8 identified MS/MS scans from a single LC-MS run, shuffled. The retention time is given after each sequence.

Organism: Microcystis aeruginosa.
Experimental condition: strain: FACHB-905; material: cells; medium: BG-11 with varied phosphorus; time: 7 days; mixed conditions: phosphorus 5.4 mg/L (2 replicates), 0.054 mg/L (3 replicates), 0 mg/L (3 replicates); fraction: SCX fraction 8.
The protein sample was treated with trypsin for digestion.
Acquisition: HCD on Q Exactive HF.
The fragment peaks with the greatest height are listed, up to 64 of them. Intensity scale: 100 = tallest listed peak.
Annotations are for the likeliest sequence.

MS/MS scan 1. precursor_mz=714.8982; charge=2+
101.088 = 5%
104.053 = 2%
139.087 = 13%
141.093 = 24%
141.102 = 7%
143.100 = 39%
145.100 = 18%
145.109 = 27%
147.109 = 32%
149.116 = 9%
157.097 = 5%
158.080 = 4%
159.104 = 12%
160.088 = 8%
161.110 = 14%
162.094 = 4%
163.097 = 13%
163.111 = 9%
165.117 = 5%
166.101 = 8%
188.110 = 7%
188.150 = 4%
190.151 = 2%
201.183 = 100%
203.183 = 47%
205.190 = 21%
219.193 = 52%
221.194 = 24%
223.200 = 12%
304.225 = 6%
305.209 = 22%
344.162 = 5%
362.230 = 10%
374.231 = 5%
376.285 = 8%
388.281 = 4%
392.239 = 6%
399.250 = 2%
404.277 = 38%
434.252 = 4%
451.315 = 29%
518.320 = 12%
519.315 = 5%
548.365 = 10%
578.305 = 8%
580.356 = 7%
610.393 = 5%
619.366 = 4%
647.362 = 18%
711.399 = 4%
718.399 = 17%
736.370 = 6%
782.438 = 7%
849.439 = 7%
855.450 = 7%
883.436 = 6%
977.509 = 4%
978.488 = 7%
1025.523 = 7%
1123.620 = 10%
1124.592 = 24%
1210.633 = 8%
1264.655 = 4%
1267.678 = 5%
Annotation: 104.053 [immonium M], 305.209 [cleaved tag], 376.285 [a1], 404.277 [b1], 451.315 [y1], 518.320 [b2], 580.356 [y2], 619.366 [a3], 647.362 [b3], 711.399 [y3], 718.399 [b4], 782.438 [y4], 849.439 [b5], 978.488 [b6], 1025.523 [y6]
Peptide matches:
  (itraq8)-VNEAMEK(itraq8), 99%
Elution time: 18.4 minutes

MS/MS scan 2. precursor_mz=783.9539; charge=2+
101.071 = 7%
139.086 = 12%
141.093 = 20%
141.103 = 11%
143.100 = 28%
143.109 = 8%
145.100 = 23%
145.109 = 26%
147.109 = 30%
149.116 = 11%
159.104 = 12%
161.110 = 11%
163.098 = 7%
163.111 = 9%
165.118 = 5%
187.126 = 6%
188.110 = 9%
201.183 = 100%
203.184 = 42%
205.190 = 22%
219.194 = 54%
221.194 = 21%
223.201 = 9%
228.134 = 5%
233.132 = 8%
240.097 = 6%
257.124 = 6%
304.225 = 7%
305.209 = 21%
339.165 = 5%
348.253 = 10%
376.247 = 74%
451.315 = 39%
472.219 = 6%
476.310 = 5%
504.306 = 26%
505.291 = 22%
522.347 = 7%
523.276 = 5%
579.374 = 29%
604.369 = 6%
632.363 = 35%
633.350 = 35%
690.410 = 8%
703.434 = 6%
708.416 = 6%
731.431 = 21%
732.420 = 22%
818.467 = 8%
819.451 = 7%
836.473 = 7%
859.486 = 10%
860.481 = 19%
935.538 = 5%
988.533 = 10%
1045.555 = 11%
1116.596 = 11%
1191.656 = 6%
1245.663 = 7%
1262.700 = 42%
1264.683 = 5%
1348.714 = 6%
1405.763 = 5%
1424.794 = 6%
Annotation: 101.071 [immonium Q], 305.209 [cleaved tag], 348.253 [a1], 376.247 [b1], 451.315 [y1], 476.310 [a2], 504.306 [b2], 522.347 [y2], 579.374 [y3], 604.369 [a3], 632.363 [b3], 703.434 [a4], 708.416 [y4], 731.431 [b4], 819.451 [y5-NH3], 836.473 [y5], 859.486 [b5], 935.538 [y6], 988.533 [b6], 1045.555 [b7], 1116.596 [b8], 1191.656 [y8]
Peptide matches:
  (itraq8)-AQQVQQ(deam)GAK(itraq8), 98%
Elution time: 14.3 minutes

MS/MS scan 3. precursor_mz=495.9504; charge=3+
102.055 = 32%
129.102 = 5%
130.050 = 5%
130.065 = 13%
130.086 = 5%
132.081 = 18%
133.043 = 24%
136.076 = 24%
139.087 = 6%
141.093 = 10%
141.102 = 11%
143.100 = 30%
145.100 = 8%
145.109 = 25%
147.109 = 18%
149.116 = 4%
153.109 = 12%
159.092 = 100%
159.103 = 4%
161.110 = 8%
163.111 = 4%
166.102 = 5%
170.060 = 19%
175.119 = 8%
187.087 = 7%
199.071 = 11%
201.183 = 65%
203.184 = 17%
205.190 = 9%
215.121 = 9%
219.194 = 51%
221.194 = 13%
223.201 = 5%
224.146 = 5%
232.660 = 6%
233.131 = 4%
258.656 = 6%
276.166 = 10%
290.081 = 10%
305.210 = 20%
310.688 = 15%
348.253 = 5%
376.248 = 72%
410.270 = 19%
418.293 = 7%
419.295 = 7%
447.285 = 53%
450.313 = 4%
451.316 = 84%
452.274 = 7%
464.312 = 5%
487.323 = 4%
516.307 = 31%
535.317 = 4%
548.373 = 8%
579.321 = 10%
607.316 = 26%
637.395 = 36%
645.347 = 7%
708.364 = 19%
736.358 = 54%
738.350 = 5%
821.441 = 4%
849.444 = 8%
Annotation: 102.055 [immonium E], 133.043 [immonium C(cam)], 159.092 [immonium W], 290.081 [C(cam)E internal], 305.210 [cleaved tag], 310.688 [y2-NH3++], 348.253 [a1], 376.248 [b1], 419.295 [a2], 447.285 [b2], 451.316 [y1], 579.321 [a3], 607.316 [b3], 637.395 [y2], 708.364 [a4], 736.358 [b4], 821.441 [a5], 849.444 [b5]
Peptide matches:
  (itraq8)-AAC(cam)ELWK(itraq8), 99%
Elution time: 27.6 minutes

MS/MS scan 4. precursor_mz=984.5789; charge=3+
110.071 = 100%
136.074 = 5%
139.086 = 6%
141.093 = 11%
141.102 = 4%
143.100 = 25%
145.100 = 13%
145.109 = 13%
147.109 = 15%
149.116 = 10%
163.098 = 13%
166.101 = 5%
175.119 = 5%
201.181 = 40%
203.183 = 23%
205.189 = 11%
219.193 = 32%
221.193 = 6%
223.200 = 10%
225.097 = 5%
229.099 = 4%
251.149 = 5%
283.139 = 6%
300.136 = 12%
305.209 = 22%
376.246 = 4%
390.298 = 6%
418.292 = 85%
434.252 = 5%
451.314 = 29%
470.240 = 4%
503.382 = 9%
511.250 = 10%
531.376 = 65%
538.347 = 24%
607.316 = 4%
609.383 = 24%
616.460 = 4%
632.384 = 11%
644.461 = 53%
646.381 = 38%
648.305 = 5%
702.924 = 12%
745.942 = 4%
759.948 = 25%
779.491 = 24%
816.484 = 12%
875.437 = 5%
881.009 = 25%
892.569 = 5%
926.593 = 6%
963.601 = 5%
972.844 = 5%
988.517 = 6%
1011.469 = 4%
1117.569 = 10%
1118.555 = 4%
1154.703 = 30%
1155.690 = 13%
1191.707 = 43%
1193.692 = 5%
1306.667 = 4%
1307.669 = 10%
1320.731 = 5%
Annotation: 110.071 [immonium H], 229.099 [PM internal], 251.149 [HL internal], 283.139 [PAN internal], 300.136 [PMA internal], 305.209 [cleaved tag], 390.298 [a1], 418.292 [b1], 451.314 [y1], 470.240 [PMAIG internal], 503.382 [a2], 511.250 [PANIN(deam) internal], 531.376 [b2], 538.347 [y2], 609.383 [y3], 616.460 [a3], 644.461 [b3], 646.381 [b9++], 648.305 [PANIN(deam)H internal], 702.924 [b10++], 759.948 [b11++], 779.491 [y5], 816.484 [b12++], 881.009 [b13++], 892.569 [y6], 926.593 [b6], 963.601 [y7], 1154.703 [b8], 1191.707 [y9], 1320.731 [y10]
Peptide matches:
  (itraq8)-LIIPANIN(deam)HLNLEPMAIGIASK(itraq8), 95%
Elution time: 44.8 minutes

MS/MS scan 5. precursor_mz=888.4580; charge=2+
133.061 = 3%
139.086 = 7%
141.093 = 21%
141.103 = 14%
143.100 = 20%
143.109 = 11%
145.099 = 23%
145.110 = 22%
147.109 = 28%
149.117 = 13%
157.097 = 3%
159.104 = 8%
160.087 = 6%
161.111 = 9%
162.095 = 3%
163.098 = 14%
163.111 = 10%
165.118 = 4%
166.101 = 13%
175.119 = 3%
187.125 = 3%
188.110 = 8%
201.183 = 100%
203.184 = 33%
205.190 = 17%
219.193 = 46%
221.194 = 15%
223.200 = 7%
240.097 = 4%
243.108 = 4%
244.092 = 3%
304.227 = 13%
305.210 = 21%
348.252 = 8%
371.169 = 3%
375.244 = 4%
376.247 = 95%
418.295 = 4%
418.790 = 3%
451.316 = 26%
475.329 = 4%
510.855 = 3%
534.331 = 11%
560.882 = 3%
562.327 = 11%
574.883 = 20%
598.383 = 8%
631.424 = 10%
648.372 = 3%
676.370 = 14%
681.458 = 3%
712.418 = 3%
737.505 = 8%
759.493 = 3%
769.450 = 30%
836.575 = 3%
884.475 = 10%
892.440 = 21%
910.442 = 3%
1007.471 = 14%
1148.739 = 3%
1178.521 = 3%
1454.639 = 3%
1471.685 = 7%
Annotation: 305.210 [cleaved tag], 348.252 [a1], 376.247 [b1], 451.316 [y1], 534.331 [a2], 562.327 [b2], 598.383 [y2], 648.372 [a3], 676.370 [b3], 712.418 [y3], 769.450 [y4], 884.475 [y5], 892.440 [b5], 1007.471 [b6], 1178.521 [b8]
Peptide matches:
  (itraq8)-AWNTDN(deam)GNFK(itraq8), 99%
Elution time: 24.8 minutes

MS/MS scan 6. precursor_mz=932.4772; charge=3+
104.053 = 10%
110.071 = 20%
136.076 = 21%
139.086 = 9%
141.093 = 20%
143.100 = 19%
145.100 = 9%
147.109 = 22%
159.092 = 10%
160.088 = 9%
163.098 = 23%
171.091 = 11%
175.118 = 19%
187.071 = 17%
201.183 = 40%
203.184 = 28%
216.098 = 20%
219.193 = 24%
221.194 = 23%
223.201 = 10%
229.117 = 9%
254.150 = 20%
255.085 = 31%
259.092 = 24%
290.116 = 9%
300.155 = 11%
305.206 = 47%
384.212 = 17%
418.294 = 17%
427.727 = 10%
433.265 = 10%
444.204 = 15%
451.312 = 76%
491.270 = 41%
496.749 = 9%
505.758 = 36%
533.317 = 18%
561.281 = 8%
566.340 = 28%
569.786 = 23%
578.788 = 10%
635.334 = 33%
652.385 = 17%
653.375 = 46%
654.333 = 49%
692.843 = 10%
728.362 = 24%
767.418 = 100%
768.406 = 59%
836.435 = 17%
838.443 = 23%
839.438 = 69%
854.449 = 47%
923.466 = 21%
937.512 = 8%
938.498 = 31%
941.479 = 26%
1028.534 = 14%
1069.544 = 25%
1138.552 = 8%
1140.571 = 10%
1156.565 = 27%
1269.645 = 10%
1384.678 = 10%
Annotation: 104.053 [immonium M], 136.076 [immonium Y], 187.071 [DA internal], 216.098 [SQ internal], 229.117 [LD internal], 290.116 [SAM internal], 444.204 [SQLD internal], 451.312 [y1], 491.270 [b2], 566.340 [y2], 653.375 [y3], 654.333 [b3], 767.418 [b4], 768.406 [y4], 836.435 [b5-H2O], 839.438 [y5], 854.449 [b5], 923.466 [b6-H2O], 938.498 [y6], 941.479 [b6], 1069.544 [y7], 1138.552 [b8-H2O], 1140.571 [y8], 1156.565 [b8], 1269.645 [b9], 1384.678 [b10]
Peptide matches:
  (itraq8)-GEYLSSSQLDALSAMVADSN(deam)K(itraq8), 99%
Elution time: 41.0 minutes

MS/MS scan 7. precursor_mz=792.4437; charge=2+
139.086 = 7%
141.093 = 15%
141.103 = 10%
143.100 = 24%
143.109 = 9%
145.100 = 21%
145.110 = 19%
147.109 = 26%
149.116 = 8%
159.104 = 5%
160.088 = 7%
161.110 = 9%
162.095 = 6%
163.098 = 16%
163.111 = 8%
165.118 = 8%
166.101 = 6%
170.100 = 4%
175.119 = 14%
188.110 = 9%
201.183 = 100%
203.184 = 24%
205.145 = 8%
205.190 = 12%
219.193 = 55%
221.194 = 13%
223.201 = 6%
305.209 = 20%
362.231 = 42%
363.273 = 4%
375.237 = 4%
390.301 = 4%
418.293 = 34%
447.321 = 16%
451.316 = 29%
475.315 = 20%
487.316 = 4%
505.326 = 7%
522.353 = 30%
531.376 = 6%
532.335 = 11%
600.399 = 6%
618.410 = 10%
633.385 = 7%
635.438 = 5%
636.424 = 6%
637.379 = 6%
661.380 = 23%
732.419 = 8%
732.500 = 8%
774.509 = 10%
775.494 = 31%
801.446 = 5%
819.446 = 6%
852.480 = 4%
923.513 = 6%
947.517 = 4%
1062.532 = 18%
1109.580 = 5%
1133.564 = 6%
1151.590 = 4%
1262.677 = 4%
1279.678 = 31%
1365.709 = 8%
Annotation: 305.209 [cleaved tag], 362.231 [b1], 447.321 [a2], 451.316 [y1], 475.315 [b2], 505.326 [y2-NH3], 522.353 [y2], 532.335 [b3], 633.385 [a4], 637.379 [y3], 661.380 [b4], 732.419 [b5], 801.446 [b6-H2O], 819.446 [b6], 852.480 [y5], 923.513 [y6], 947.517 [b7], 1062.532 [b8], 1109.580 [y8], 1133.564 [b9]
Peptide matches:
  (itraq8)-GLGEASQN(deam)AK(itraq8), 99%
Elution time: 16.2 minutes

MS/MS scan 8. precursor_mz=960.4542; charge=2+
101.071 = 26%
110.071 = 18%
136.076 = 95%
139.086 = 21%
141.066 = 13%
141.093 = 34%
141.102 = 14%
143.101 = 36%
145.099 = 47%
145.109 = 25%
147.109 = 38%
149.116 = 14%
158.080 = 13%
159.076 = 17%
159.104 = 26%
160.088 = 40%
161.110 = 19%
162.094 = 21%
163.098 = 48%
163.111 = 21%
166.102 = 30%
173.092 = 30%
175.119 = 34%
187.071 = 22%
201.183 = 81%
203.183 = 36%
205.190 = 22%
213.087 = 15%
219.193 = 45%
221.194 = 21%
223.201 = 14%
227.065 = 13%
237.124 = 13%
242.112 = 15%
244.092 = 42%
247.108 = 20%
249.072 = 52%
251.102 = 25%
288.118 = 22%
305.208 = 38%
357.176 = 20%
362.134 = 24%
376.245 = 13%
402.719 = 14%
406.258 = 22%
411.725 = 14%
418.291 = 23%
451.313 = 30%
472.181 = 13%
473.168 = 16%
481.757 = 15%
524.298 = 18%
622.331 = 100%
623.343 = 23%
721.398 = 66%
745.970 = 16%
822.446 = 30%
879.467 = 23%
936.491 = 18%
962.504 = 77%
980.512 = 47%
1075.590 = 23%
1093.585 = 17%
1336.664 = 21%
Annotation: 101.071 [immonium Q], 136.076 [immonium Y], 249.072 [y2], 288.118 [TAD internal], 305.208 [cleaved tag], 357.176 [IQD internal], 406.258 [b1], 622.331 [b3], 721.398 [b4], 822.446 [b5], 879.467 [b6], 962.504 [b7-H2O], 980.512 [b7], 1075.590 [b8-H2O]
Peptide matches:
  (itraq8)-TTDVTGTIQDYTADD, 99%
Elution time: 31.2 minutes